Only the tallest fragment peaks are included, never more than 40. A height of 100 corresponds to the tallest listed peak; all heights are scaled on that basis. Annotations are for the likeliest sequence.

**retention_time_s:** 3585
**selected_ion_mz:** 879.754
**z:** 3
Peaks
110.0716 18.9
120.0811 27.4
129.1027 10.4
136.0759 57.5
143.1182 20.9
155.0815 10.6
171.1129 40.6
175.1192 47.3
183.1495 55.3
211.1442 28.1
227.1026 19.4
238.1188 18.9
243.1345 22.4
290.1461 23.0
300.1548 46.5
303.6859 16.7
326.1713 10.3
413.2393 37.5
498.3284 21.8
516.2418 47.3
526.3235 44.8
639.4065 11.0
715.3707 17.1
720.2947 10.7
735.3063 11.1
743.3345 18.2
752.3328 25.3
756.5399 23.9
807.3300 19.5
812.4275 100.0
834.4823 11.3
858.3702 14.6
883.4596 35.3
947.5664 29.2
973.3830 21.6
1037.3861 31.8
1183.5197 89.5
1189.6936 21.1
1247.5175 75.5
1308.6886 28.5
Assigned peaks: 175.1192 y1+ | 290.1461 y2+ | 516.2418 y4+ | 720.2947 y6+ | 807.3300 y7+ | 1037.3861 y9+ | 1247.5175 y11+ | 171.1129 b2+ | 300.1548 b3+ | 413.2393 b4+ | 526.3235 b5+ | 639.4065 b6+ | 743.3345 y7-CH4SO+ | 973.3830 y9-CH4SO+ | 1183.5197 y11-CH4SO+ | 143.1182 a2+ | 498.3284 a5+ | 183.1495 int(PI-CO) | 211.1442 int(PI) | 227.1026 int(PE) | 243.1345 int(LE) | 326.1713 int(PID) | 120.0811 imm. F | 136.0759 imm. Y
ID: GLELLIYFNNNVPIDDSGM[+15.9949]PEDR
Certainty: high
Modifications: oxidation on M19
Molecular formula: C115H177N29O40S
Monoisotopic mass: 2636.2428 Da
Explained intensity: 68%
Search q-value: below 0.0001
Stretches of unproven order: G1-L2, Y7-V12, P13-I14, G18-M19, P20-E21

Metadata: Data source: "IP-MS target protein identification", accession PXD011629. The digesting enzyme was trypsin. Tandem mass spectra were obtained by HCD.